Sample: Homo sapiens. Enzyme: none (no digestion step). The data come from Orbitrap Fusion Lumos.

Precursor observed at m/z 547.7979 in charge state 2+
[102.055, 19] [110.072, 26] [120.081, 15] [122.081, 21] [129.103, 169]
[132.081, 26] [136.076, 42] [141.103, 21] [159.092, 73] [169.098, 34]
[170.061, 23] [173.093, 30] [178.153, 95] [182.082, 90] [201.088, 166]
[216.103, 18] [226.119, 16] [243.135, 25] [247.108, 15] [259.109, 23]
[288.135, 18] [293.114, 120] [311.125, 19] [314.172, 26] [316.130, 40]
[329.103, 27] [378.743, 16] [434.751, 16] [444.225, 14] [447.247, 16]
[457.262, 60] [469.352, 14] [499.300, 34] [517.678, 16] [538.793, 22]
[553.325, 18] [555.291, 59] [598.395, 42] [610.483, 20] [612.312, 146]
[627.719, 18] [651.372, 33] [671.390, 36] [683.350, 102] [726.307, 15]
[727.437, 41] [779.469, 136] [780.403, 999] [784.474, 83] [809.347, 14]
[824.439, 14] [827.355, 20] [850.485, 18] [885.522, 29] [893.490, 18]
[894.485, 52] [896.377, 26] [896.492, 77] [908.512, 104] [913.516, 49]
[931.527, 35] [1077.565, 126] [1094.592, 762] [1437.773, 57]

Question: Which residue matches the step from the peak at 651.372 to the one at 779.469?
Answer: The spacing of 128.097 matches lysine (K), whose residue mass is 128.095.

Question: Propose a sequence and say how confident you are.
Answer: WEKKVIEY
Certainty: confident, 99%

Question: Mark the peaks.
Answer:
1094.592 → p
779.469 → y6
293.114 → y2-H2O
908.512 → y7
182.082 → y1
784.474 → b6
896.492 → b7-NH3
159.092 → imm. W
457.262 → b7^2
555.291 → b4-NH3
913.516 → b7
136.076 → imm. Y
316.130 → b2
671.390 → b5
651.372 → y5
885.522 → a7
538.793 → p-H2O^2
311.125 → y2
102.055 → imm. E
288.135 → a2
469.352 → int KKVI
444.225 → b3
Likely interfering peptide: AEIPAGPGREP, charge 2, m/z 547.29; its peaks: b2 201.088, b3 314.172, y6 612.312, y7 683.350, y8 780.403, y9 893.490